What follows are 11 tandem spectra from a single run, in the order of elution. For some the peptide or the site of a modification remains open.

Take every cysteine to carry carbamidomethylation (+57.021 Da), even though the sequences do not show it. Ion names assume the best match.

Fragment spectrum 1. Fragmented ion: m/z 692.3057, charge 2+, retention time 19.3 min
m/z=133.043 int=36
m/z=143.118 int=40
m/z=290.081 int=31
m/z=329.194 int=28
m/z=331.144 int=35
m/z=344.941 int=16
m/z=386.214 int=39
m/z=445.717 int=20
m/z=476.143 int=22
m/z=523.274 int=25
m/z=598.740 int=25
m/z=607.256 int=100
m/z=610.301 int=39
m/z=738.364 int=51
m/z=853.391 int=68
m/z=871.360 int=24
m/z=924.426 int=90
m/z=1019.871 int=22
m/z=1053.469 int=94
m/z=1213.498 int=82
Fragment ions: 329.194 = y3; 386.214 = y4; 523.274 = y5; 610.301 = y6; 738.364 = y7; 853.391 = y8; 924.426 = y9; 1053.469 = y10; 1213.498 = y11; 607.256 = y11^2+; 331.144 = b3; 598.740 = y11-NH3^2+; 143.118 = a2; 290.081 = internal CE; 476.143 = internal CEAD; 133.043 = imm. C(cam)
Potential peptides:
1. AVCEADQSHGGPR | secure, 99%
Mods: only the fixed ones | Theoretical neutral mass: 1382.5997 Da | Intensity explained: 91%

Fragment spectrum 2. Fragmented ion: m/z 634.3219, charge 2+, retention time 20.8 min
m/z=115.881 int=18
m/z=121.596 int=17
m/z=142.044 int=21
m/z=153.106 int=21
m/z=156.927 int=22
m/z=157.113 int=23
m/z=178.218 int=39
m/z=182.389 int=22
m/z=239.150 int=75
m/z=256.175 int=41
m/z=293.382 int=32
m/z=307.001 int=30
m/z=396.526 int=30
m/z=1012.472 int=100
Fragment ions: 1012.472 = y8; 256.175 = b2; 239.150 = b2-NH3
Potential peptides:
1. VRPPQEEQER | uncertain, 60%

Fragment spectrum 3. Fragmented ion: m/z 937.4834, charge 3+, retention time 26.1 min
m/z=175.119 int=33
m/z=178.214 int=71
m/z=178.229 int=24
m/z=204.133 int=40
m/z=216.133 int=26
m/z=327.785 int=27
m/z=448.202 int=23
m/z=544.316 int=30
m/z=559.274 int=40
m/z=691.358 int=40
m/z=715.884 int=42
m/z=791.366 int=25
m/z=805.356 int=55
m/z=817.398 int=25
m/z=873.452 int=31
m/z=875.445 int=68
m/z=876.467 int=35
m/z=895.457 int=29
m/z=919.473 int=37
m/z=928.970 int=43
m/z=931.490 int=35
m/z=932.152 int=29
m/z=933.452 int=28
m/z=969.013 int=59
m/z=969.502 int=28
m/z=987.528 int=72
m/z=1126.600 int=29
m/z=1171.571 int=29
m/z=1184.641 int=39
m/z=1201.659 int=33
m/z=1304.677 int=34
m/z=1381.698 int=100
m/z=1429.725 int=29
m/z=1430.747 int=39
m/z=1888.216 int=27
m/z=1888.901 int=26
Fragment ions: 204.133 = y2; 448.202 = y4; 805.356 = y7; 933.452 = y8; 1171.571 = y10; 1381.698 = y12; 691.358 = y12^2+; 1126.600 = y20^2+; 216.133 = b2; 559.274 = b5; 875.445 = b8; 1429.725 = b13; 931.490 = p-H2O^3+
Potential peptides:
1. KSDLDTSKPLSEKPITHKVEEEDGK | probable, 90%
Mods: none | Theoretical neutral mass: 2809.4345 Da | Intensity explained: 39%

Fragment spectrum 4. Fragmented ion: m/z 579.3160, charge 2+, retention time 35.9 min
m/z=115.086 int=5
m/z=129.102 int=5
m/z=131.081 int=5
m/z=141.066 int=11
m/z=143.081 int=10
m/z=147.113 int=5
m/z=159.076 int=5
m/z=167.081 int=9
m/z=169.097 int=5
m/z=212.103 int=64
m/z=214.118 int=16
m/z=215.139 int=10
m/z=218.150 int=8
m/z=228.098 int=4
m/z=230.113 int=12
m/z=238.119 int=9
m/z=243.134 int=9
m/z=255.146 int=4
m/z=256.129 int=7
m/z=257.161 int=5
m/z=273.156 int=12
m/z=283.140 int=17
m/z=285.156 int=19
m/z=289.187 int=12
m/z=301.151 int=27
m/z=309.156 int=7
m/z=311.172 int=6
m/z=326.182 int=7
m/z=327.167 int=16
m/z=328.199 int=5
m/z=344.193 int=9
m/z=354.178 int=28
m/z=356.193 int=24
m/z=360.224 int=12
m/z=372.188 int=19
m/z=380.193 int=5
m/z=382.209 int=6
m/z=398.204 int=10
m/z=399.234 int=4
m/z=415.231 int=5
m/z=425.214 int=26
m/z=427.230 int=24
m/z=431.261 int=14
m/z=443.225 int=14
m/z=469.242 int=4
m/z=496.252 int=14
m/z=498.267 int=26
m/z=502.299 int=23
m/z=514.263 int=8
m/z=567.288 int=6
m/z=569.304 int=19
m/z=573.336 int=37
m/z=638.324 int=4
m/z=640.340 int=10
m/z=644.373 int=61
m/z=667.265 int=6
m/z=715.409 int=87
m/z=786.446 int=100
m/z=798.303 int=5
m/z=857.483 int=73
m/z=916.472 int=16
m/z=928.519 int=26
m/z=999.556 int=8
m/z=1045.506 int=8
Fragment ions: 786.446 = y7; 857.483 = y8; 301.151 = b3; 372.188 = b4; 469.242 = b5; 255.146 = y2-NH3; 443.225 = y4-NH3; 283.140 = b3-H2O; 354.178 = b4-H2O; 273.156 = a3; 344.193 = a4; 398.204 = internal QTAP
Potential peptides:
1. AQTAPTKTSPR | probable, 90%
Mods: none | Theoretical neutral mass: 1156.6200 Da | Intensity explained: 29%

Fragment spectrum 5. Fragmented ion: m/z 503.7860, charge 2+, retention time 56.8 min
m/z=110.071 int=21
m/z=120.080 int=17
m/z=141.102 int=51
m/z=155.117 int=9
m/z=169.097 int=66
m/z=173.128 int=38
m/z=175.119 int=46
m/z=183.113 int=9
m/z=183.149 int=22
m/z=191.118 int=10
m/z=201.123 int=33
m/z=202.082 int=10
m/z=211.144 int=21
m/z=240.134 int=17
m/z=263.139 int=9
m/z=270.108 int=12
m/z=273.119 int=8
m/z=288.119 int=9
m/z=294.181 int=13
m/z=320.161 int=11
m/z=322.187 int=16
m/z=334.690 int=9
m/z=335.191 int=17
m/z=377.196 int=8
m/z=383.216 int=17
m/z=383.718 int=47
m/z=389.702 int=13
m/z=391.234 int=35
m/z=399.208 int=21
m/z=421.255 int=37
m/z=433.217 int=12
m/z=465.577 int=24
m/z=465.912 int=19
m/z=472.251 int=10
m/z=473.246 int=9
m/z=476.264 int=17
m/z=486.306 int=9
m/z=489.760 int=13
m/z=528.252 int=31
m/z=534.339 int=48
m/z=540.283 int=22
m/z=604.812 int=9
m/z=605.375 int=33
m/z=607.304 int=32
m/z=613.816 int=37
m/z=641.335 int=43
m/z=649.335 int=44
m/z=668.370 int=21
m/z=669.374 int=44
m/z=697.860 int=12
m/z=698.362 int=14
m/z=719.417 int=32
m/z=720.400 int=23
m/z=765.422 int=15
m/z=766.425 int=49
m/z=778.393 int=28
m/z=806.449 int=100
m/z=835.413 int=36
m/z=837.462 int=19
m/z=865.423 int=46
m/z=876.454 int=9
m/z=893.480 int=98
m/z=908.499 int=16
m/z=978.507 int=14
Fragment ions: 175.119 = y1; 322.187 = y2; 421.255 = y3; 534.339 = y4; 605.375 = y5; 719.417 = y6; 806.449 = y7; 893.480 = y8; 201.123 = b2; 876.454 = y8-NH3; 183.113 = b2-H2O; 173.128 = a2; 273.119 = internal SNA; 120.080 = imm. F
Potential peptides:
1. LSSNALVFR | secure, 99%
Mods: none | Theoretical neutral mass: 1005.5607 Da | Intensity explained: 32%
Probable co-eluting peptide: LPAFTLSHLESHR, 3+, precursor 503.27. Ions: 211.144 = b2; 399.208 = y3; 528.252 = y4; 641.335 = y5; 778.393 = y6; 865.423 = y7; 978.507 = y8

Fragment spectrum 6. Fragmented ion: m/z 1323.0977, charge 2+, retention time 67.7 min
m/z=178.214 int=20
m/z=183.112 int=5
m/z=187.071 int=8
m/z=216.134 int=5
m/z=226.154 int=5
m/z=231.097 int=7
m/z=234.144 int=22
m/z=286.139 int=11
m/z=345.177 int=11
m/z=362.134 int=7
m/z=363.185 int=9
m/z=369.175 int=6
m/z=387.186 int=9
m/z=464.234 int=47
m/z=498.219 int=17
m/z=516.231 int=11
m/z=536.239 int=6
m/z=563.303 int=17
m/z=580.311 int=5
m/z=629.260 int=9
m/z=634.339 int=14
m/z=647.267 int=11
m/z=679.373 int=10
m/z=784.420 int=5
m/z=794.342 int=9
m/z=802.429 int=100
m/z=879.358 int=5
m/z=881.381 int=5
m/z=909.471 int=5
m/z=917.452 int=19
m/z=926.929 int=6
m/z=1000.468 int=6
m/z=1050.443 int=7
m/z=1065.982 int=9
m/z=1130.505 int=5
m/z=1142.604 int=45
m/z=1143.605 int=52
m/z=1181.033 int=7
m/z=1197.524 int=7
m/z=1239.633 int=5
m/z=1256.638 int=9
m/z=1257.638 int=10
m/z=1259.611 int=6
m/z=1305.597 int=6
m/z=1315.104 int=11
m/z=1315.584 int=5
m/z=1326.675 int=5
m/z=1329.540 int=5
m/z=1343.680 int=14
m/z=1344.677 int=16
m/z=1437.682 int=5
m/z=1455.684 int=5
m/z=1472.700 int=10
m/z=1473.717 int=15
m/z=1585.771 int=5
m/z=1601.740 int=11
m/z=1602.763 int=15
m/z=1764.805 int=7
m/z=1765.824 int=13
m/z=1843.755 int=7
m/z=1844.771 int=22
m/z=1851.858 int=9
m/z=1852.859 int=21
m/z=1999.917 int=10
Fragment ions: 234.144 = y2; 363.185 = y3; 464.234 = y4; 563.303 = y5; 634.339 = y6; 802.429 = y8; 917.452 = y9; 1142.604 = y11; 1256.638 = y12; 1343.680 = y13; 1472.700 = y14; 1601.740 = y15; 1764.805 = y16; 1851.858 = y17; 187.071 = b2; 286.139 = b3; 387.186 = b4; 516.231 = b5; 647.267 = b6; 794.342 = b7; 881.381 = b8; 1843.755 = b16; 216.134 = y2-H2O; 345.177 = y3-H2O; 784.420 = y8-H2O; 1239.633 = y12-NH3; 1455.684 = y14-NH3; 369.175 = b4-H2O; 498.219 = b5-H2O; 629.260 = b6-H2O; 1197.524 = b22-H2O^2+; 226.154 = internal PK; 231.097 = internal TE; 362.134 = internal TEM; 580.311 = internal PKDPAA; 1143.605 = y11 isotope; 1257.638 = y12 isotope; 1344.677 = y13 isotope
Potential peptides:
1. GEVTEMFSYEESNPKDPAAVTESK | secure, 99%
Mods: none | Theoretical neutral mass: 2644.1850 Da | Intensity explained: 71%

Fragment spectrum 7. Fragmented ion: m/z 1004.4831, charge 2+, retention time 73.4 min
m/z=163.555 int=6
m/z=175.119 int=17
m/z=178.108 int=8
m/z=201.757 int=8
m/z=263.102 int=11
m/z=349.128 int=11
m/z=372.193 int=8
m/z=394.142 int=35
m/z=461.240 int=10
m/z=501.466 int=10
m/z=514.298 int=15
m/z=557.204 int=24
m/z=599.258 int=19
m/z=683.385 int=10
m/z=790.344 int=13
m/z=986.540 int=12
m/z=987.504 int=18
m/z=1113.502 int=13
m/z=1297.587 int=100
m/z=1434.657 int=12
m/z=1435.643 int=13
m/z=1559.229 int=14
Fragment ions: 175.119 = y1; 514.298 = y4; 1113.502 = y9; 1297.587 = y11; 1434.657 = y12; 461.240 = b4; 372.193 = b3-H2O
Potential peptides:
1. ELFALHPSPDEEEPIER | probable, 90%
Mods: none | Theoretical neutral mass: 2006.9585 Da | Intensity explained: 45%

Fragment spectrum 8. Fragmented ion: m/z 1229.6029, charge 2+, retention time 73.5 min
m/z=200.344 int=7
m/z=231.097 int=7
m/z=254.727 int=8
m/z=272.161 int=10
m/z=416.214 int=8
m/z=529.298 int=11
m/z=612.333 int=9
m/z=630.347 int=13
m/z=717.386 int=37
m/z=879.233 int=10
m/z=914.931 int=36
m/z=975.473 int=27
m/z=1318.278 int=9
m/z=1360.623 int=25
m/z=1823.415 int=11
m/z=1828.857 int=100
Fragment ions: 717.386 = y7; 975.473 = y9; 1360.623 = y13; 1828.857 = y19; 914.931 = y19^2+; 272.161 = b3; 416.214 = b5; 529.298 = b6; 630.347 = b7; 612.333 = b7-H2O
Potential peptides:
1. TAVSGLTPGSGGLGNVDEEPTSVTGR | probable, 90%
Mods: none | Theoretical neutral mass: 2457.1983 Da | Intensity explained: 84%

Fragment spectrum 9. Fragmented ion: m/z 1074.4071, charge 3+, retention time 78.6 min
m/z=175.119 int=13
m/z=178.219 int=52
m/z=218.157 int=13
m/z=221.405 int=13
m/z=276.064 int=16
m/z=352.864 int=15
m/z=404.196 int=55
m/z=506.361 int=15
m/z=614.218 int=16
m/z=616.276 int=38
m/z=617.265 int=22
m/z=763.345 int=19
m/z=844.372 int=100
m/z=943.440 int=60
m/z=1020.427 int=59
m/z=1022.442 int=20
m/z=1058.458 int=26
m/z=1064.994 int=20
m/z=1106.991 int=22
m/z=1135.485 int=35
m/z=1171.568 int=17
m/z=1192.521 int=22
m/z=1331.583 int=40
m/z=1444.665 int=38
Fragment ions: 175.119 = y1; 844.372 = y7; 943.440 = y8; 1058.458 = y9; 1331.583 = y11; 1444.665 = y12; 1192.521 = y21^2+; 276.064 = b2
Potential peptides:
1. CDGDDDCGDGSDEELHLCLDVPCNSPNR | probable, 90%
Mods: only the fixed ones | Theoretical neutral mass: 3220.2074 Da | Intensity explained: 42%

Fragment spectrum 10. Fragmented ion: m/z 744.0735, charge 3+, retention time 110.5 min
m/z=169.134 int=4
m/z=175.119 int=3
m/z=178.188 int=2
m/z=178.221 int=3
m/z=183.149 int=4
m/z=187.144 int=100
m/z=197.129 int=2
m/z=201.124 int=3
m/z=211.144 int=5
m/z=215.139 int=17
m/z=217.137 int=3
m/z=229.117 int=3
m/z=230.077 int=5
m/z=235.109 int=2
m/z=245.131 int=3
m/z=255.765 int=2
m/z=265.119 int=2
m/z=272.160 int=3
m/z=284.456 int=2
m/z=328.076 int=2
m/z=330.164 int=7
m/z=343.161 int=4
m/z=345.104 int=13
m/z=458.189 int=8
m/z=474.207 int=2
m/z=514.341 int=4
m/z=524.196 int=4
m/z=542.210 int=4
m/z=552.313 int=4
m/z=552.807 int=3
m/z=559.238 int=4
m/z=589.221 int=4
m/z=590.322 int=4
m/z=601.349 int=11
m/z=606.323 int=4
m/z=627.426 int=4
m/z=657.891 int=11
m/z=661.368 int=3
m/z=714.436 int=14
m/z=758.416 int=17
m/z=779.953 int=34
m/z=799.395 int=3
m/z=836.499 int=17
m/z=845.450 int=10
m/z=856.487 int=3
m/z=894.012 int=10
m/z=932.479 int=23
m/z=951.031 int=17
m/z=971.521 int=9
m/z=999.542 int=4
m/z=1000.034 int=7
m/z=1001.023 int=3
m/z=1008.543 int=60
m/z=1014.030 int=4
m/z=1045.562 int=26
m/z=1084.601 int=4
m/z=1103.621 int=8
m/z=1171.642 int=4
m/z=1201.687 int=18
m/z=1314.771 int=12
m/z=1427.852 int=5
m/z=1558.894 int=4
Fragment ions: 590.322 = y5; 1314.771 = y12; 657.891 = y12^2+; 1427.852 = y13; 714.436 = y13^2+; 1008.543 = y18^2+; 215.139 = b2; 272.160 = b3; 971.521 = y17-NH3^2+; 999.542 = y18-H2O^2+; 1000.034 = y18-NH3^2+; 197.129 = b2-H2O; 187.144 = a2; 201.124 = internal LS; 229.117 = internal DL
Potential peptides:
1. LTGMERDLVAIEAKLSDLQK | probable, 90%
Mods: none | Theoretical neutral mass: 2229.2039 Da | Intensity explained: 43%

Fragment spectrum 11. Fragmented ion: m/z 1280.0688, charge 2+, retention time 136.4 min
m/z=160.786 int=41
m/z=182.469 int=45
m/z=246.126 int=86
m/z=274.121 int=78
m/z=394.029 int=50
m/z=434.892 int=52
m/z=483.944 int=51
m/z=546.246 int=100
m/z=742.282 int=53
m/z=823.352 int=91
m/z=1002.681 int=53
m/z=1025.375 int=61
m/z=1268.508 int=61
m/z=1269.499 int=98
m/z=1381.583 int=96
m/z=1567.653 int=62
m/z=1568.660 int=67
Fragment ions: 546.246 = y4; 823.352 = y6; 1268.508 = y10; 1381.583 = y11; 1567.653 = y12; 274.121 = b2; 246.126 = a2; 1568.660 = y12 isotope
Potential peptides:
1. CIVQSYLQWLQDSDYNPNCR | probable, 90%
Mods: only the fixed ones | Theoretical neutral mass: 2558.1318 Da | Intensity explained: 56%

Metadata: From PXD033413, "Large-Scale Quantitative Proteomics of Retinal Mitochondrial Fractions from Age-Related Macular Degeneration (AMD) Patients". The sample analysed here came from Homo sapiens. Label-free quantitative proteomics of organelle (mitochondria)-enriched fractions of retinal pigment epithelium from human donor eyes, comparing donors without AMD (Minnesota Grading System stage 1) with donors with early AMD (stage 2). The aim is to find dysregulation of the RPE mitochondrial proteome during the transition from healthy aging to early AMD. Enzyme used for proteolysis: trypsin. Instrument = Orbitrap Fusion Lumos.